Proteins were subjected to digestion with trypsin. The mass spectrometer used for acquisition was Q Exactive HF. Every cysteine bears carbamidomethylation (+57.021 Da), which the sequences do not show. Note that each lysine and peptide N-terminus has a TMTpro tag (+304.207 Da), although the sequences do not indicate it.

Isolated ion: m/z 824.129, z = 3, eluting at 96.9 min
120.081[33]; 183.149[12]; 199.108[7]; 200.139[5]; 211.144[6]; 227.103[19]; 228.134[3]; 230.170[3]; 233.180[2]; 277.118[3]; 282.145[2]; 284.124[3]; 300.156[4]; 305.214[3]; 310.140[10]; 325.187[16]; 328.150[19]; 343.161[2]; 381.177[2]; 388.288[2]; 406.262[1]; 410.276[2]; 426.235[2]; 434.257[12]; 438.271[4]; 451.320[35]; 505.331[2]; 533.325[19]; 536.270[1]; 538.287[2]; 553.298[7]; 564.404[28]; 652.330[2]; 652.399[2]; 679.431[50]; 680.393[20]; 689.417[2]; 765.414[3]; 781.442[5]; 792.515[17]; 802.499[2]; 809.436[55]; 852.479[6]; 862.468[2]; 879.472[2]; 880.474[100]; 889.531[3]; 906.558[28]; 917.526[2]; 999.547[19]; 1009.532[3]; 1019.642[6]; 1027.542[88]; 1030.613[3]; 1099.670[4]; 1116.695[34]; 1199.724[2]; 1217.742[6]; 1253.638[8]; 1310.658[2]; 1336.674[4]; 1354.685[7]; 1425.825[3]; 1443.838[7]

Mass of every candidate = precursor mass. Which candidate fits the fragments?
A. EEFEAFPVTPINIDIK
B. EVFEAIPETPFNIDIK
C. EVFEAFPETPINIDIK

C - EVFEAFPETPINIDIK. Totals of matched b and y ions: 11 for A, 10 for B and 17 for C.

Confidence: very high, 99%
Assigned peaks: 451.320: y1, 564.404: y2, 679.431: y3, 792.515: y4, 906.558: y5, 1019.642: y6, 1116.695: y7, 1217.742: y8, 1443.838: y10, 434.257: b1, 533.325: b2, 680.393: b3, 809.436: b4, 880.474: b5, 1027.542: b6, 1253.638: b8, 1354.685: b9, 889.531: y5-NH3, 1099.670: y7-NH3, 1199.724: y8-H2O, 1425.825: y10-H2O, 862.468: b5-H2O, 1009.532: b6-H2O, 1336.674: b9-H2O, 406.262: a1, 505.331: a2, 652.399: a3, 781.442: a4, 852.479: a5, 999.547: a6, 183.149: int(PI-CO), 199.108: int(TP), 200.139: int(IN-CO), 211.144: int(PI), 227.103: int(PE), 228.134: int(IN), 277.118: int(FE), 310.140: int(PET-H2O), 325.187: int(PIN), 328.150: int(PET), 343.161: int(NID), 426.235: int(TPIN), 438.271: int(PINI), 538.287: int(PETPI), 553.298: int(PINID), 652.330: int(PETPIN), 120.081: immonium F, 305.214: whole tag